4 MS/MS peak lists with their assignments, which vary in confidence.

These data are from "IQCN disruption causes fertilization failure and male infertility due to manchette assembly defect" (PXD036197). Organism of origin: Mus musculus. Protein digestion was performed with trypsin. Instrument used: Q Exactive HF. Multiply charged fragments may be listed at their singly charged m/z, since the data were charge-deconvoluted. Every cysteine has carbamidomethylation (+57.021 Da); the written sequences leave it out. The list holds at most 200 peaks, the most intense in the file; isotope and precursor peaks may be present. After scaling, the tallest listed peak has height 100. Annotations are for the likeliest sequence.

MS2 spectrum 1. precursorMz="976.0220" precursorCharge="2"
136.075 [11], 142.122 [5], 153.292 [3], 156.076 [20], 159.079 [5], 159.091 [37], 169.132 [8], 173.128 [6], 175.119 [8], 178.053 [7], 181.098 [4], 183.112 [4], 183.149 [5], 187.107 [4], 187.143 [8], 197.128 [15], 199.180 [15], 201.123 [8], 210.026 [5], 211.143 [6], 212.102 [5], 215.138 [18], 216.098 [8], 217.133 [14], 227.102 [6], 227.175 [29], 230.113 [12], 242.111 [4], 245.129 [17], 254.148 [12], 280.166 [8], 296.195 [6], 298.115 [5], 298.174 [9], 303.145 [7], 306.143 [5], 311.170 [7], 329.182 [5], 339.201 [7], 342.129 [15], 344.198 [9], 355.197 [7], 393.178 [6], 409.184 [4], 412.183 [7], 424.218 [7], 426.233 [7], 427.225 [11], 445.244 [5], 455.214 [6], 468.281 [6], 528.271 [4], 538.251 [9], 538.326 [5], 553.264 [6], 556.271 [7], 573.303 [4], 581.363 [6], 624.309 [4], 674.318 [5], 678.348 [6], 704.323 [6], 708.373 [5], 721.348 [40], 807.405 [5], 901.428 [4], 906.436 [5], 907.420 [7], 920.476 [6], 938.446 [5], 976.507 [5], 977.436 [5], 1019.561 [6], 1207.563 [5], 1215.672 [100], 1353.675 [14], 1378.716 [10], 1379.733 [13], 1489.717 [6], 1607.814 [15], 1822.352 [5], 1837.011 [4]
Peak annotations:
1215.672  y10+
245.129  b2+
1607.814  y13+
217.133  a2+
136.075  imm. Y
1378.716  y11+
298.174  internal PVT
344.198  b3+
175.119  y1+
280.166  internal PVT-H2O
311.170  internal VTQ-H2O
426.233  internal PVTQ
556.271  b5-NH3+
678.348  y5+
920.476  y7+
1019.561  y8+
393.178  internal TQY
296.195  internal PVV
807.405  y6+
445.244  b4+
538.326  internal PVVLE
329.182  internal VTQ
573.303  b5+
Rank 1: FPVTQYPVVLEIFNER
Confidence: 99%
Modifications: none
Share of listed intensity explained: 35%
Bonds covered: 10 of 15
Protein match: Cation channel sperm-associated auxiliary subunit beta (Catsperb, A2RTF1)
Measured neutral mass: 1950.029 Da

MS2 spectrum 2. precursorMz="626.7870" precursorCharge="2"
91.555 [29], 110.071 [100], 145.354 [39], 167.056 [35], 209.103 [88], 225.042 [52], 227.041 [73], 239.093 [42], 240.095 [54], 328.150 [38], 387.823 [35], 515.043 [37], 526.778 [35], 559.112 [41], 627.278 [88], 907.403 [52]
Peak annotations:
110.071  imm. H
209.103  b2+
907.403  y8+
328.150  b3-H2O+
Rank 1: HAHSQSTEAER
Confidence: 60%
Close rivals: something unlisted, probability 40%
Measured neutral mass: 1251.559 Da

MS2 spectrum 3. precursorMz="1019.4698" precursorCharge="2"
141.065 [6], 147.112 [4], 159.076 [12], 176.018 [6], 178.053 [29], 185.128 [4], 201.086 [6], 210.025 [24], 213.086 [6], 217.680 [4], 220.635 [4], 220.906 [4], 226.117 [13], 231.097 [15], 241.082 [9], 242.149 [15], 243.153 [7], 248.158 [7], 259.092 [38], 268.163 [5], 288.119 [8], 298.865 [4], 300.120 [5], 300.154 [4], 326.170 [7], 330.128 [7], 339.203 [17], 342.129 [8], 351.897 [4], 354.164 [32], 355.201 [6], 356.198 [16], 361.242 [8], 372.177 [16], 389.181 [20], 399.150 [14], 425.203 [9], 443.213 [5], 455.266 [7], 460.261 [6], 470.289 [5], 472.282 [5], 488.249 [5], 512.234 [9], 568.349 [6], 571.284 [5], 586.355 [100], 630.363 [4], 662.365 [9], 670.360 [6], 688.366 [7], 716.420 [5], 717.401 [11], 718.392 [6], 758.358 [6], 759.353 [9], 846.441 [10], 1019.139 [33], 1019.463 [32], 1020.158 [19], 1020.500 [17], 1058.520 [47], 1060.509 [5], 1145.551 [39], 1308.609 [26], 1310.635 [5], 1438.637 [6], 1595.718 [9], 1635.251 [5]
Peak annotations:
586.355  y5+
1058.520  y9+
1145.551  y10+
259.092  b2+
354.164  b3-H2O+
1019.463  parent++
1308.609  y11+
339.203  internal PQL
372.177  b3+
242.149  internal QL
231.097  a2+
226.117  internal PQ
159.076  internal AS
717.401  y6+
846.441  y7+
512.234  b5-H2O+
241.082  b2-H2O+
1595.718  y14+
425.203  b4-H2O+
342.129  internal PDE
361.242  y3+
288.119  internal SAE
248.158  y2+
568.349  y5-H2O+
201.086  internal AE
141.065  internal AS-H2O
213.086  internal PD
443.213  b4+
472.282  y4-NH3+
300.120  internal SPD
185.128  internal LA
147.112  y1+
Rank 1: EELASAEYSPDEMPQLTK
Confidence: 99%
Modifications: none
Share of listed intensity explained: 62%
Bonds covered: 12 of 17
Protein match: Dynein light chain Tctex-type protein 2B (Dynlt2b, Q9CQ66)
Measured neutral mass: 2036.925 Da

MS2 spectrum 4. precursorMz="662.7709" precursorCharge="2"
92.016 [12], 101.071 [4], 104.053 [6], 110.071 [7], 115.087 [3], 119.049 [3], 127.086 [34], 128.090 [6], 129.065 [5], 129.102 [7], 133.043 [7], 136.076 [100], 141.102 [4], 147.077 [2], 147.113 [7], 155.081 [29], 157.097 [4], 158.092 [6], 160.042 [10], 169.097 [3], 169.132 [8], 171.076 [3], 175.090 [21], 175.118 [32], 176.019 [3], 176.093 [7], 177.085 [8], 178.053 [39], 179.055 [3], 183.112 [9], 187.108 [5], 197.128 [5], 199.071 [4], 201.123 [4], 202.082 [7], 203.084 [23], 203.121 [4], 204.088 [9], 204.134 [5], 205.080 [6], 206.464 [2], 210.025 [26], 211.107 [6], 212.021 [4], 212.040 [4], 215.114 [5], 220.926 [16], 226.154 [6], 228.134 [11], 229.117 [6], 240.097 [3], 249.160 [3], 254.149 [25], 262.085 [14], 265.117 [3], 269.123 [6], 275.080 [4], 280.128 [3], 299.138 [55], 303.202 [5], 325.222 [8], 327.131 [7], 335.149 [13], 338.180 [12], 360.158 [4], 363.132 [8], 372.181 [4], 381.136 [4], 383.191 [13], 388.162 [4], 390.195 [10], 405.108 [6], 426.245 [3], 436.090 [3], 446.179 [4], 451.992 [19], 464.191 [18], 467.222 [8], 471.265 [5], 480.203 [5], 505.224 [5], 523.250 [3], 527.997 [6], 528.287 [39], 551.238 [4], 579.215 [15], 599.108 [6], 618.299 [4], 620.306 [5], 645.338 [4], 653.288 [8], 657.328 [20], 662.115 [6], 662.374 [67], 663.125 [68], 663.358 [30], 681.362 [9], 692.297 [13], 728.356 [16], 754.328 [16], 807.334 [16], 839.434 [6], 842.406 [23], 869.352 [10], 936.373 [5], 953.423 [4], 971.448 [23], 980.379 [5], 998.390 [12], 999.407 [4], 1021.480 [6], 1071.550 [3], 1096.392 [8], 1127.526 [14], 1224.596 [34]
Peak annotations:
136.076  imm. Y
299.138  a2+
175.118  y1+
754.328  y6+
998.390  y8+
338.180  y2+
869.352  y7+
467.222  y3+
653.288  y5+
327.131  b2+
158.092  y1-NH3+
980.379  y8-H2O+
Rank 1: YYEDTADEYR
Confidence: 95%
Modifications: none
Share of listed intensity explained: 20%
Bonds covered: 7 of 9
Protein match: Dynein axonemal intermediate chain 1 (Dnai1, Q8C0M8)
Measured neutral mass: 1323.527 Da
Probable co-eluting peptide: LNCEDIDECR (2+, m/z 662.27): b2+ 228.134, y2+ 335.149, b3+ 388.162, y3+ 464.191, y4+ 579.215, y5+ 692.297, y8+ 1096.392